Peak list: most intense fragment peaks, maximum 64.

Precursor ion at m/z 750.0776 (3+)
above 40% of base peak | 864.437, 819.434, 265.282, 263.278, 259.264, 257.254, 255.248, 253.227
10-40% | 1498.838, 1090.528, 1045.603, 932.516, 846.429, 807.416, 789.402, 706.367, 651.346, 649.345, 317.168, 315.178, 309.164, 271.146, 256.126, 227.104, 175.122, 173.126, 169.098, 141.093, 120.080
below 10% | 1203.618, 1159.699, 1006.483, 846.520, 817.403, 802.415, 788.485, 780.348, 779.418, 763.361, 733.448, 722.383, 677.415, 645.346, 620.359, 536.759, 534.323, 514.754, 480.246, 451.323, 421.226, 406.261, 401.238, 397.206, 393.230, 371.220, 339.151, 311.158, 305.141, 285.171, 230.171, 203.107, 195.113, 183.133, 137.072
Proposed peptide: [+304.2071]-TQDGTGPELILPASIEFR
Probability: 0.99
Mods: a TMTpro tag on the N-terminus | Elemental formula: C94[13C]7H163N23[15N]2O32 | Monoisotopic mass: 2247.2072 Da | Mass error: +1.7 ppm | Cleavages seen: 12 of 17 | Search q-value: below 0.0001 | Observed mass: 2247.211 Da | Order not shown by the fragments: P7-E8, S14-R18
Annotated peaks:
651.35  y5
722.38  y6
819.43  y7
932.52  y8
1045.60  y9
406.26  b1
534.32  b2
649.35  b3
706.37  b4
807.42  b5
864.44  b6
1090.53  b8
1203.62  b9
317.17  y5-H2O++
802.42  y7-NH3
789.40  b5-H2O
846.43  b6-H2O
779.42  a5
397.21  internal-GPEL
120.08  F immonium

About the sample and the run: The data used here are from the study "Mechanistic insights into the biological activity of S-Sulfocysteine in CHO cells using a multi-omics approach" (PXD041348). The sample material stems from Cricetulus griseus. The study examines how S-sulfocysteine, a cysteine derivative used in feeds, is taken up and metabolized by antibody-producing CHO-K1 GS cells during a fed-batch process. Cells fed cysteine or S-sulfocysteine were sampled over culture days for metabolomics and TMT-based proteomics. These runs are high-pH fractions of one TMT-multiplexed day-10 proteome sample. Sample conditions: run type: fraction series; strain: CHO-K1 GS; material: cells; extract: tryptic peptides, high pH reversed-phase fraction; fraction: fraction 3. The digesting enzyme was trypsin. Mass spectrometer used: timsTOF Pro.